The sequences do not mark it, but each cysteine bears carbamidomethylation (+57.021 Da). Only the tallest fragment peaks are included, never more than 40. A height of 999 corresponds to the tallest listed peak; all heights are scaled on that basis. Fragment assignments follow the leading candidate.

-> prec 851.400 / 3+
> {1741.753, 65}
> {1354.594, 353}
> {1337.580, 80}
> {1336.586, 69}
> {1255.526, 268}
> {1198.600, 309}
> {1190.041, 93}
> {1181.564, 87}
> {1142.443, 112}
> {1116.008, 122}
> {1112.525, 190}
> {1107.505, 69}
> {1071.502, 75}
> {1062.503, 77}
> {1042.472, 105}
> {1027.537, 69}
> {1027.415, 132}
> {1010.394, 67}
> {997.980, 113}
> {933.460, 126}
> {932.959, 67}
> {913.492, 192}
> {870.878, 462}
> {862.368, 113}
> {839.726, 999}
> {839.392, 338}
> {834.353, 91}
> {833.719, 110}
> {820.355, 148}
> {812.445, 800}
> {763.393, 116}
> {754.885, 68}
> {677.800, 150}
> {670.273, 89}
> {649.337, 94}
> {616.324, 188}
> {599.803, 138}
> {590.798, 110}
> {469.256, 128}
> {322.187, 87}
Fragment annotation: y2 +FR = 322.187, y3 +F = 469.256, y4 +F = 616.324, y6 +PV = 812.445, y7 +T = 913.492, y8 +N = 1027.537, y10 +GN = 1198.600, y10^2 = 599.803, y11^2 +V = 649.337, y13^2 +DL = 763.393, b5 = 670.273, b8 +GNW = 1027.415, b9 +D = 1142.443, b10 +L = 1255.526, b11 +V = 1354.594, y10-17 = 1181.564, y10-18^2 = 590.798, y13-17^2 = 754.885, y16-18^2 = 932.959, y16-17^2 = 933.460, y17-17^2 = 997.980, y18-17^2 = 1062.503, y19-18^2 = 1112.525, b8-17 = 1010.394, b11-18 = 1336.586, b11-17 = 1337.580
Rank 1: FYTEEGNWDLVGNNTPVFFFR
Match confidence: confident, 99%
Modified residues: none
Matched intensity: 58%
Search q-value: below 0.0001
Order taken from the database: F1-E5, G6-W8, G12-N13, P16-V17, F20-R21

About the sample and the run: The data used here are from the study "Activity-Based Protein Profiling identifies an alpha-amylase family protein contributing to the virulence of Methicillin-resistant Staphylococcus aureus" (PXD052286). Sample species: Staphylococcus aureus. Conditions of this sample: strain: USA300 JE2; material: cells; medium: tryptic soy agar with 100 mM MgCl2; time: 24 h growth; extract: streptavidin enrichment of probe-labelled proteins. Protease: trypsin. Tandem mass spectra were obtained on LTQ Orbitrap by means of CID fragmentation.